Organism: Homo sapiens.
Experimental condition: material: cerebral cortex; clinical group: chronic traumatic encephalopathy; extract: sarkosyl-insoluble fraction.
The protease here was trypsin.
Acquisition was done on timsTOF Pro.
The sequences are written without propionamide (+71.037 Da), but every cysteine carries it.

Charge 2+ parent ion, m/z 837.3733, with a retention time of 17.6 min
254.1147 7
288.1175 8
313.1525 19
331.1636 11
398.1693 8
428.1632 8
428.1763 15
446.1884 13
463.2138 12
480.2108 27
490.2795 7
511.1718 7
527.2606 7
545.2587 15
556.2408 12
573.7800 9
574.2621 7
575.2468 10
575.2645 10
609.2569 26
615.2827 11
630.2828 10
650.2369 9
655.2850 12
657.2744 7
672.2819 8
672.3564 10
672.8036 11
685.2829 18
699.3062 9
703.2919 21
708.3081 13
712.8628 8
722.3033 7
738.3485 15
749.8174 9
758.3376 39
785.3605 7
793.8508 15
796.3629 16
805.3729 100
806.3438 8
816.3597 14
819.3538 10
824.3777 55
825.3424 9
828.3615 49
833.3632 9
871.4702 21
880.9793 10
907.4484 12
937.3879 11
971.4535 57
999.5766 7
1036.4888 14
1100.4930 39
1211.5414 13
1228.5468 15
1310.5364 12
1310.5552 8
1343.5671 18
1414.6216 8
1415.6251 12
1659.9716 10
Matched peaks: TAD internal at 288.1175; b4-18 at 313.1525; b4 at 331.1636; b5-18 at 428.1763; b5 at 446.1884; y4 at 480.2108; y5-64 at 545.2587; b6-18 at 556.2408; y5 at 609.2569; b12^2 at 655.2850; y11^2 at 672.2819; b7-18 at 685.2829; y12-17^2 at 699.3062; b7 at 703.2919; y13-17^2 at 749.8174; y13^2 at 758.3376; y14^2 at 793.8508; precursor-64^2 at 805.3729; y7 at 824.3777; precursor-18^2 at 828.3615; y8-64 at 907.4484; b9 at 937.3879; y8 at 971.4535; y9-64 at 1036.4888; y9 at 1100.4930; y10-17 at 1211.5414; y10 at 1228.5468; y11 at 1343.5671; y12 at 1414.6216; y12 M+1 at 1415.6251
Sequence: SATADQEFSKEDM[Oxidation]AK
Estimated probability: 99%
Modifications: oxidation on M13
Share of listed intensity explained: 67%
Cleavages seen: 12 of 14
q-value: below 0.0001
Precursor neutral mass: 1672.732 Da
Residues whose order the peaks leave open: M13-K15